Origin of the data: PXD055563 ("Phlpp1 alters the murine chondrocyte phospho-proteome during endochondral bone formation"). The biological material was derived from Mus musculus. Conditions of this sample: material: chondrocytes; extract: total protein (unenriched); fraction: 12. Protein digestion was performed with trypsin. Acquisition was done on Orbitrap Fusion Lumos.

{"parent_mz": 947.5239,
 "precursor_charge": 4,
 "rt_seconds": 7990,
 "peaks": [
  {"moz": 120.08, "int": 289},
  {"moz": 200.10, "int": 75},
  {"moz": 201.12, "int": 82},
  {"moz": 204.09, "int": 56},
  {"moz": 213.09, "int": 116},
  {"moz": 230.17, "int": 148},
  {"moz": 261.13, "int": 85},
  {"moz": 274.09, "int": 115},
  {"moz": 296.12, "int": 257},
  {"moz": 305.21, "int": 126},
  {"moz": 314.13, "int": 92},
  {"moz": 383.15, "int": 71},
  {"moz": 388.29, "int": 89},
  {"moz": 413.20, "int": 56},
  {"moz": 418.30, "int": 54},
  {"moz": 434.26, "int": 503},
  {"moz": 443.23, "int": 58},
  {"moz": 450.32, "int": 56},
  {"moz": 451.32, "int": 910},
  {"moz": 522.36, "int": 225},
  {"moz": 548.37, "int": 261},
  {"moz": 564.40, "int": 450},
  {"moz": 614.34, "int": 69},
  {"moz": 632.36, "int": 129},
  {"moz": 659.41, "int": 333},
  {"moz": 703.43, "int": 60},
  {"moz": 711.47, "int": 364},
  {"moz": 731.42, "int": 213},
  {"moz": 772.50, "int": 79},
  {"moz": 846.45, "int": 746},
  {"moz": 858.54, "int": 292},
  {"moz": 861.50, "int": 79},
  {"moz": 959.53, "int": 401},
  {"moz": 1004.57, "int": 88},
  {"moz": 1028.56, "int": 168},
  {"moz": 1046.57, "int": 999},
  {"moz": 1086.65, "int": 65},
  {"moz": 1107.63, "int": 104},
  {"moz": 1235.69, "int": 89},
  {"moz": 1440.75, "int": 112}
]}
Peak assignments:
y(1): 451.32
y(2): 564.40
y(3): 711.47
y(4): 858.54
y(6): 1086.65
b(1): 434.26
b(3): 632.36
b(4): 731.42
b(5): 846.45
b(6): 959.53
b(7): 1046.57
b(3)-H2O: 614.34
b(7)-H2O: 1028.56
b(11)-H2O: 1440.75
a(4): 703.43
internal AQ: 200.10
internal TV: 201.12
internal PD: 213.09
internal IM[Oxidation]: 261.13
internal PDT-H2O: 296.12
internal PDT: 314.13
internal PTVD: 413.20
Imm-F: 120.08
intact tag: 305.21
Rank 1: [TMTpro]-EPTVDISPDTVGTLSLIM[Oxidation]LAQAQEVFFLK[TMTpro]
P(correct): 90%
Mods: a TMTpro tag on the N-terminus, oxidation on M18 and a TMTpro tag on K29 | Calculated mass: 3786.0662 Da | Share of listed intensity explained: 78% | Bond coverage: 11 of 28 | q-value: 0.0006 | Organism: Mus musculus | Residues whose order the peaks leave open: P2-T3, P8-Q23, E24-V25